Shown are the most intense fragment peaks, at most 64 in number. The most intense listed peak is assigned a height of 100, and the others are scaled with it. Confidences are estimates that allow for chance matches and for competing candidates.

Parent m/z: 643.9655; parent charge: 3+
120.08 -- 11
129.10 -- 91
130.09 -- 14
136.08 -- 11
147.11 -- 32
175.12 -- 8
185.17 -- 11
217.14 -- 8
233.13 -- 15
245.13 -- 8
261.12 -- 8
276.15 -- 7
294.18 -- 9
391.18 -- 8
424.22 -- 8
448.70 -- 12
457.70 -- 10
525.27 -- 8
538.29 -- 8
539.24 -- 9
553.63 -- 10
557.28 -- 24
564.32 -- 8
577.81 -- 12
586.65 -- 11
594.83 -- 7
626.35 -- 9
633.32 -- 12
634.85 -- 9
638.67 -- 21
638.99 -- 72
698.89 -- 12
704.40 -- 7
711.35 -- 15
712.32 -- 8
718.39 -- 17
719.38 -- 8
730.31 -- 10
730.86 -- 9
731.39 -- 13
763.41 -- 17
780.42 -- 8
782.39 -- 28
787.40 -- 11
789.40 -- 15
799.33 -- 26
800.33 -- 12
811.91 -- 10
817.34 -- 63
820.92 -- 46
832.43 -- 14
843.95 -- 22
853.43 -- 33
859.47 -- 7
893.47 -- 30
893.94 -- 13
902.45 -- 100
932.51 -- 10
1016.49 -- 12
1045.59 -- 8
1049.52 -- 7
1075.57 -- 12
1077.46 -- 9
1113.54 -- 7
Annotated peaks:
ion	m/z
y1 +K	147.11
y2 +F	294.18
y5 +QAA	564.32
y6 +M(ox)	711.35
y7 +A	782.39
y8 +A	853.43
y9 +Y	1016.49
y10 +P	1113.54
y10²⁺	557.28
b6	730.31
b7 +S	817.34
b8²⁺ +P	457.70
b9 +Y	1077.46
b9²⁺	539.24
y1-H2O	129.10
y1-NH3	130.09
y7-CH4SO	718.39
y10-CH4SO²⁺	525.27
b7-H2O	799.33
b7-NH3	800.33
b8-H2O²⁺	448.70
Imm-F	120.08
Imm-Y	136.08
Possible identities:
1. NQRDESSPYAAM(ox)QAAFK [99%]
Chemical formula: C81H124N24O29S; Precursor error: +3.1 ppm; Explained intensity: 42%; Backbone bonds with an ion: 9 of 16; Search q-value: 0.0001; Source protein: Small ribosomal subunit protein uS11 (rps11, Q6LXM9); Location: 41-57; Measured neutral mass: 1928.875 Da; Stretches of unproven order: N1-S6, Q13-A15

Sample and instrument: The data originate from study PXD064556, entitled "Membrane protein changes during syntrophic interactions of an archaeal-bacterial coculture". Species listed for the study: Nitratidesulfovibrio vulgaris str. Hildenborough and Methanococcus maripaludis S2. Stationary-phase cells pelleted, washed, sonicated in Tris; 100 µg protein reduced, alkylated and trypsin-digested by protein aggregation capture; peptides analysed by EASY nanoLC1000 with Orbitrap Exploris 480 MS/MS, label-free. Experimental condition: treatment: monoculture; material: whole cells; medium: CCMA medium, anaerobic, 37 °C; time: stationary phase. Proteins were subjected to digestion with trypsin. Mass spectrometer Orbitrap Exploris 480, fragmentation HCD.